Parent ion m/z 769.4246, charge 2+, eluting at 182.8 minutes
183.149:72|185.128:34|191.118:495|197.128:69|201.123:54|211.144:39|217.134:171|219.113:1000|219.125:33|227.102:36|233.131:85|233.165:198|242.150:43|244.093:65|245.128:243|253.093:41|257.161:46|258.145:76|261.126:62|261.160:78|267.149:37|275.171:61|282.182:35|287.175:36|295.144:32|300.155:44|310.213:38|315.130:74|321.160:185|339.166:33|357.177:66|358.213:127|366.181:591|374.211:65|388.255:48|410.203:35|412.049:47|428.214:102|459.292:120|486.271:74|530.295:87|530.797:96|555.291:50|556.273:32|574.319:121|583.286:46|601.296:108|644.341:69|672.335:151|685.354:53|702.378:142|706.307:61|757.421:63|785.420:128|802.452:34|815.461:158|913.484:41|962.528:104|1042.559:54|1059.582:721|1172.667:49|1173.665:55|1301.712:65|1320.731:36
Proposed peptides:
- AFFLPFIQDALQK | high, 99%
Calculated mass: 1536.8341 Da; Precursor error: +0.4 ppm; Bond coverage: 10 of 12; Protein: Arginine--tRNA ligase (argS, Q8KGF3); Residues whose order the peaks leave open: A1-F2, Q12-K13
Ion assignments:
* 219.113 = b2
* 1059.582 = y9
* 366.181 = b3
* 191.118 = a2
* 245.128 = int. PF
* 233.165 = int. FL-CO
* 217.134 = int. PF-CO
* 815.461 = y7
* 672.335 = int. PFIQDA
* 702.378 = y6
* 358.213 = int. FLP
* 574.319 = y5
* 459.292 = y4
* 601.296 = int. PFIQD
* 962.528 = y8
* 428.214 = int. IQDA
* 530.797 = y9++ isotope
* 530.295 = y9++
* 261.160 = int. FL
* 258.145 = y2-NH3
* 486.271 = int. PFIQ
* 315.130 = int. QDA
* 183.149 = int. LP-CO
* 357.177 = int. IQD
* 244.093 = int. QD
* 275.171 = y2
* 1173.665 = y10 isotope
* 1042.559 = y9-NH3
* 685.354 = y6-NH3
* 1172.667 = y10
* 388.255 = y3
* 257.161 = y2-H2O
* 300.155 = int. DAL
* 242.150 = int. IQ
* 211.144 = int. LP
* 267.149 = int. FF-CO
* 185.128 = int. AL
* 295.144 = int. FF

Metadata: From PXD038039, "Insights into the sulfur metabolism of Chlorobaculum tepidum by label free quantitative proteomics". The sample derives from Chlorobaculum tepidum TLS. Conditions of this sample: material: whole cell lysate; time: 20 hours post incubation. Peptides were produced with trypsin as the protease. These are HCD spectra.